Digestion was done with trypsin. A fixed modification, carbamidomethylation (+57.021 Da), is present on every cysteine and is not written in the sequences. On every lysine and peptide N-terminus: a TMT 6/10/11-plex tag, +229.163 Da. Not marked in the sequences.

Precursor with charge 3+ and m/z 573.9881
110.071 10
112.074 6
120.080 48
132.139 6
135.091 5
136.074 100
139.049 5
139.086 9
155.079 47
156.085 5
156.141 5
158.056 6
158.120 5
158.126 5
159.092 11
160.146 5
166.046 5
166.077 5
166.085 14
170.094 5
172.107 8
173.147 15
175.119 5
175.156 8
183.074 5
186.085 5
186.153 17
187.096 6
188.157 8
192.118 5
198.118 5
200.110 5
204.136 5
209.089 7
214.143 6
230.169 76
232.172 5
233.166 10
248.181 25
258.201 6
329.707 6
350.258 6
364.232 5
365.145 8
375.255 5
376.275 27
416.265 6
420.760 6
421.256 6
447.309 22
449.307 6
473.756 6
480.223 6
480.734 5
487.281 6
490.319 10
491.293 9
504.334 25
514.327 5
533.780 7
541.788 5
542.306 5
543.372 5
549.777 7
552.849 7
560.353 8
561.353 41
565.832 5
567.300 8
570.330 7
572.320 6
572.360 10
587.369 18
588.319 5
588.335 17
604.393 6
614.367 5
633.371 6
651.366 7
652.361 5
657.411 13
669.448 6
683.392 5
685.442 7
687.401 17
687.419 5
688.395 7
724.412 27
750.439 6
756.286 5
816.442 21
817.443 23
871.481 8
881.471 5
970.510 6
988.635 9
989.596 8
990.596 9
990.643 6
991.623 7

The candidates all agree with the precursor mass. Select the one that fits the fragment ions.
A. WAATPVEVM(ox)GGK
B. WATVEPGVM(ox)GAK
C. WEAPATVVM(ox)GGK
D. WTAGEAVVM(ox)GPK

Best fit: B
Matched b and y ion counts: 3 for A, 10 for B, 3 for C and 2 for D.

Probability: 99%
Explained peaks: 376.275 y1, 447.309 y2, 504.334 y3, 651.366 y4, 750.439 y5, 487.281 b2, 588.335 b3, 687.401 b4, 816.442 b5, 970.510 b7, 587.369 y4-CH4SO, 570.330 b3-H2O, 159.092 Imm-W, 230.169 tag ion